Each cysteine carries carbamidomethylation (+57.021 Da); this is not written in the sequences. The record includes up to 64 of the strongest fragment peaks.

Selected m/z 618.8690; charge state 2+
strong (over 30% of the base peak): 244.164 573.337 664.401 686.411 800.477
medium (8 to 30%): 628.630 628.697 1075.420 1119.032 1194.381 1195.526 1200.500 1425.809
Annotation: y6 = 573.34; y7 +L = 686.41; y8 +N = 800.48; b6 = 664.40
Interpretation: [Gln->pyro-Glu]-QVILNLAGNAIK
How sure: very likely
Could also be: none
Molecular formula: C56H97N15O16
Calculated mass: 1235.7238 Da
Backbone bonds with an ion: 3 of 11
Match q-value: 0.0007
Order taken from the database: Q1-L4, A7-K12

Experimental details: Sample details: organism: Schwanniomyces etchellsii; strain: CECT 11406; material: yeast cells. The peptides come from proteins digested with trypsin. The spectra were recorded on TripleTOF 6600+.